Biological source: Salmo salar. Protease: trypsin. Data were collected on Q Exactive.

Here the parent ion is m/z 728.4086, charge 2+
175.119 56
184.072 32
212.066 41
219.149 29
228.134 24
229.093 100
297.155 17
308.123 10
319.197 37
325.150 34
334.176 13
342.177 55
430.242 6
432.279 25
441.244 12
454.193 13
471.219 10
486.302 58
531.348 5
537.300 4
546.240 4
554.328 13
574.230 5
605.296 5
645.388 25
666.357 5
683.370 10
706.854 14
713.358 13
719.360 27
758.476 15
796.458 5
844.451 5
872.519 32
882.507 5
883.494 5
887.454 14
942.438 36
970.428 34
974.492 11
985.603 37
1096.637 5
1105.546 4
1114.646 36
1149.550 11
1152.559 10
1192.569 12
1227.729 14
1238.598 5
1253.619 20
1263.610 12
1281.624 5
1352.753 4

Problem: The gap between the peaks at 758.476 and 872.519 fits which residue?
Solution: The distance between the peaks is 114.043, which fits the residue mass of asparagine (N), 114.043.

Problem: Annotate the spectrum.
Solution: 319.197 -> y3, 432.279 -> y4, 531.348 -> y5, 645.388 -> y6, 758.476 -> y7, 872.519 -> y8, 985.603 -> y9, 1114.646 -> y10, 1227.729 -> y11, 229.093 -> b2, 342.177 -> b3, 471.219 -> b4, 1096.637 -> y10-H2O, 212.066 -> b2-NH3, 325.150 -> b3-NH3, 454.193 -> b4-NH3, 228.134 -> NL internal, 441.244 -> NINV internal

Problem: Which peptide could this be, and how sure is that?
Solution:
1. NNLELNINVITAK, high

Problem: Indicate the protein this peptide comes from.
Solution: Apolipoprotein B-100 (apoba, A0A1S3SQ44), residues 2876 to 2888.

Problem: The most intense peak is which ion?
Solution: The annotation at m/z 229.093 is b2, which stands for the first 2 residues (NN), charge 1+.

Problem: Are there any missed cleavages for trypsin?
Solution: The peptide contains none.

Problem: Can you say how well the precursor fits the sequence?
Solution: Calculated m/z 728.4119 implies an error of -4.6 ppm.